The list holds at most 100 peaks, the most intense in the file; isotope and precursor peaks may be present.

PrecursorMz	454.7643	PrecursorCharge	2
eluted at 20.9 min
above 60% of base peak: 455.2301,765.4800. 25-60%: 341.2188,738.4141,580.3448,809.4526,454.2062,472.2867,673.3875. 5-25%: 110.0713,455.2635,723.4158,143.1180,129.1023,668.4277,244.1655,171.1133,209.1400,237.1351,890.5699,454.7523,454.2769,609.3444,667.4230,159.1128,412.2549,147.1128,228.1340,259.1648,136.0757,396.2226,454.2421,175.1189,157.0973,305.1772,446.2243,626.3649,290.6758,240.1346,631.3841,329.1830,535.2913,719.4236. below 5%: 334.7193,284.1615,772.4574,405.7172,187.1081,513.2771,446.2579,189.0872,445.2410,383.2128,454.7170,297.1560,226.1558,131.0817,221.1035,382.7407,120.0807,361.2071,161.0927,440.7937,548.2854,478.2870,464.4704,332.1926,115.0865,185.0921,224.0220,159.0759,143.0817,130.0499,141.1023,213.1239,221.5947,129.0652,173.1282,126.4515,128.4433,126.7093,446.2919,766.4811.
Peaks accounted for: y1 147.1128, y2 244.1655, y3 341.2188, y4 412.2549, y6 580.3448, y6²⁺ 290.6758, y8 738.4141, y9 809.4526, b2 171.1133, b3 228.1340, b4 329.1830, y1-H2O 129.1023, y2-H2O 226.1558, y7-H2O²⁺ 332.1926, y9-H2O²⁺ 396.2226, a2 143.1180, int. PAA 240.1346
Interpretation: VAGTPAAPPK
Confidence: firm
PTMs: none | Chemical formula: C41H69N11O12 | Monoisotopic mass: 907.5127 Da | Explained intensity: 34% | Cleavages seen: 8 of 9 | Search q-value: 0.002 | Precursor neutral mass: 907.514 Da | Stretches of unproven order: P5-A6

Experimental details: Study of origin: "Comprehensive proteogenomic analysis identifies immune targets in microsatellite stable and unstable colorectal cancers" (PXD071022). Organism of origin: Homo sapiens. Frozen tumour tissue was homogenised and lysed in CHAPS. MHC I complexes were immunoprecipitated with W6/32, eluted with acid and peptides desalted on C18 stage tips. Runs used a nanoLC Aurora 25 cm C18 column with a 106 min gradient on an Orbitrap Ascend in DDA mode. Digestion enzyme: none used. Instrument of acquisition: Orbitrap Ascend.